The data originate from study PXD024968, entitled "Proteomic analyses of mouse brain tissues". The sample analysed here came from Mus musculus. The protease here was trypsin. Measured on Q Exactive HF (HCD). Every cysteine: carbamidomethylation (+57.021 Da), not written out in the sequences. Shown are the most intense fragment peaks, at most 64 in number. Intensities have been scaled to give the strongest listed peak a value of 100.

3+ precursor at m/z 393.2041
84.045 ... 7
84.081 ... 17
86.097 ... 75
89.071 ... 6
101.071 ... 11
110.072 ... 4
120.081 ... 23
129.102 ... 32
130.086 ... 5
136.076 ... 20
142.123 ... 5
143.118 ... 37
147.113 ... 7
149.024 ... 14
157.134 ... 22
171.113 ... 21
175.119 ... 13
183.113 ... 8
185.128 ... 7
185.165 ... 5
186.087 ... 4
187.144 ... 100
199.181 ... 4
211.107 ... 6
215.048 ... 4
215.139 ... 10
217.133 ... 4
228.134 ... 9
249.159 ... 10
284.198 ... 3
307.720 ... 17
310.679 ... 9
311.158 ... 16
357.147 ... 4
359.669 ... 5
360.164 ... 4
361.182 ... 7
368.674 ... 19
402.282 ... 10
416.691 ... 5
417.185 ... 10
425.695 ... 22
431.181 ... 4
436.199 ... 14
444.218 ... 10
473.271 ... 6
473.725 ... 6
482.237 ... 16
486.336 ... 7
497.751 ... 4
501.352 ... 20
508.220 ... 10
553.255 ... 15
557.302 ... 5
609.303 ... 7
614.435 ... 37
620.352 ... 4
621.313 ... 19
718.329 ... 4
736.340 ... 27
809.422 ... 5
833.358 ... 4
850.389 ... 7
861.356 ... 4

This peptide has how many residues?
10 residues.

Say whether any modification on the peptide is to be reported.
Yes. On the peptide: deamidation on N5.

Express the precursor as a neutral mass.
The calculation (m/z − 1.00728) × 3 returns 1176.590 Da.

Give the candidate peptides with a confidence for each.
TILNN[+0.9840]GKTCR
Match confidence: high, 99%

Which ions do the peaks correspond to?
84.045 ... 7 [?]
84.081 ... 17 [K-NH3 immonium]
86.097 ... 75 [L/I immonium]
89.071 ... 6 [?]
101.071 ... 11 [?]
110.072 ... 4 [?]
120.081 ... 23 [?]
129.102 ... 32 [?]
130.086 ... 5 [?]
136.076 ... 20 [?]
142.123 ... 5 [?]
143.118 ... 37 [?]
147.113 ... 7 [?]
149.024 ... 14 [?]
157.134 ... 22 [?]
171.113 ... 21 [?]
175.119 ... 13 [y1+]
183.113 ... 8 [?]
185.128 ... 7 [?]
185.165 ... 5 [?]
186.087 ... 4 [?]
187.144 ... 100 [a2+]
199.181 ... 4 [?]
211.107 ... 6 [?]
215.048 ... 4 [?]
215.139 ... 10 [b2+]
217.133 ... 4 [?]
228.134 ... 9 [internal-LN]
249.159 ... 10 [?]
284.198 ... 3 [?]
307.720 ... 17 [?]
310.679 ... 9 [?]
311.158 ... 16 [y5++]
357.147 ... 4 [?]
359.669 ... 5 [y6-H2O++]
360.164 ... 4 [y6-NH3++]
361.182 ... 7 [?]
368.674 ... 19 [y6++]
402.282 ... 10 [?]
416.691 ... 5 [y7-H2O++]
417.185 ... 10 [y7-NH3++]
425.695 ... 22 [y7++]
431.181 ... 4 [?]
436.199 ... 14 [y3+]
444.218 ... 10 [?]
473.271 ... 6 [?]
473.725 ... 6 [y8-NH3++]
482.237 ... 16 [y8++]
486.336 ... 7 [?]
497.751 ... 4 [?]
501.352 ... 20 [?]
508.220 ... 10 [?]
553.255 ... 15 [?]
557.302 ... 5 [?]
609.303 ... 7 [?]
614.435 ... 37 [?]
620.352 ... 4 [?]
621.313 ... 19 [y5+]
718.329 ... 4 [y6-H2O+]
736.340 ... 27 [y6+]
809.422 ... 5 [?]
833.358 ... 4 [y7-NH3+]
850.389 ... 7 [y7+]
861.356 ... 4 [?]

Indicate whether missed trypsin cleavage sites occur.
Missed cleavages: 1; C-terminal to K7.